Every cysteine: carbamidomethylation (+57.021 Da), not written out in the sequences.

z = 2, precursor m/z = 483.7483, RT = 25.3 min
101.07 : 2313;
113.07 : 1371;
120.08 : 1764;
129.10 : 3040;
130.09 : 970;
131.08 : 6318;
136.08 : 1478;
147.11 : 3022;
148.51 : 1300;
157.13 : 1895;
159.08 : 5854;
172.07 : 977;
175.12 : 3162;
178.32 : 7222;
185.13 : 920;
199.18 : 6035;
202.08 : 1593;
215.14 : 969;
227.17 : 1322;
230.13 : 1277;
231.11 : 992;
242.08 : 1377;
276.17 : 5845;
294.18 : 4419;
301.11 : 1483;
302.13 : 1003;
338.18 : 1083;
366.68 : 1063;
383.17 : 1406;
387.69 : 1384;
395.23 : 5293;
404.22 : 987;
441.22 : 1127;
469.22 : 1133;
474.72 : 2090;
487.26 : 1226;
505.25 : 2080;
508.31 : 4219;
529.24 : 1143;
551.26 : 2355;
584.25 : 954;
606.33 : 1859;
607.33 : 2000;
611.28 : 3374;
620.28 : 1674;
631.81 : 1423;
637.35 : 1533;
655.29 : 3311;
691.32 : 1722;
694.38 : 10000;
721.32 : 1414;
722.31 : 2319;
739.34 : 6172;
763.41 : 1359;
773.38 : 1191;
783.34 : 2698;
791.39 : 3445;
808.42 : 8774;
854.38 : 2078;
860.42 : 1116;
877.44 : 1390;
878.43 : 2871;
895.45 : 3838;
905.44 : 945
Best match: ASNGELTFK (0.98)
Modified residues: none; Molecular formula: C42H67N11O15; Monoisotopic mass: 965.4818 Da; Mass error: +0.2 ppm; Intensity explained: 42%; Bonds covered: 8 of 8; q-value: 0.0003; Neutral mass: 965.482 Da; Stretches of unproven order: none
Peaks accounted for:
101.07 : 2313 "none";
113.07 : 1371 "none";
120.08 : 1764 "F immonium";
129.10 : 3040 "y1-18";
130.09 : 970 "y1-17";
131.08 : 6318 "a2";
136.08 : 1478 "none";
147.11 : 3022 "y1";
148.51 : 1300 "none";
157.13 : 1895 "none";
159.08 : 5854 "b2";
172.07 : 977 "none";
175.12 : 3162 "none";
178.32 : 7222 "none";
185.13 : 920 "none";
199.18 : 6035 "none";
202.08 : 1593 "none";
215.14 : 969 "none";
227.17 : 1322 "none";
230.13 : 1277 "none";
231.11 : 992 "none";
242.08 : 1377 "none";
276.17 : 5845 "none";
294.18 : 4419 "y2";
301.11 : 1483 "internal NGE";
302.13 : 1003 "none";
338.18 : 1083 "none";
366.68 : 1063 "none";
383.17 : 1406 "none";
387.69 : 1384 "none";
395.23 : 5293 "y3";
404.22 : 987 "none";
441.22 : 1127 "none";
469.22 : 1133 "none";
474.72 : 2090 "none";
487.26 : 1226 "none";
505.25 : 2080 "none";
508.31 : 4219 "y4";
529.24 : 1143 "none";
551.26 : 2355 "none";
584.25 : 954 "none";
606.33 : 1859 "none";
607.33 : 2000 "none";
611.28 : 3374 "none";
620.28 : 1674 "none";
631.81 : 1423 "none";
637.35 : 1533 "y5";
655.29 : 3311 "none";
691.32 : 1722 "none";
694.38 : 10000 "y6";
721.32 : 1414 "none";
722.31 : 2319 "none";
739.34 : 6172 "none";
763.41 : 1359 "none";
773.38 : 1191 "none";
783.34 : 2698 "none";
791.39 : 3445 "y7-17";
808.42 : 8774 "y7";
854.38 : 2078 "none";
860.42 : 1116 "none";
877.44 : 1390 "y8-18";
878.43 : 2871 "y8-17";
895.45 : 3838 "y8";
905.44 : 945 "none"
Looks chimeric with: LAQADMYR/2 at m/z 484.24, with 175.12 [y1], 185.13 [b2], 338.18 [y2], 469.22 [y3], 584.25 [y4], 655.29 [y5], 783.34 [y6], 854.38 [y7]

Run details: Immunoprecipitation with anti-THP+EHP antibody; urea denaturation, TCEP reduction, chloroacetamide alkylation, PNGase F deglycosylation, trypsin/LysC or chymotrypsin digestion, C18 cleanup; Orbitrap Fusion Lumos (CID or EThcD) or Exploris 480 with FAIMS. Experimental condition: organism: Homo sapiens; method: Orbitrap Fusion Lumos, trypsin digest, EThcD. Proteins were digested with trypsin. Tandem mass spectra were obtained by HCD.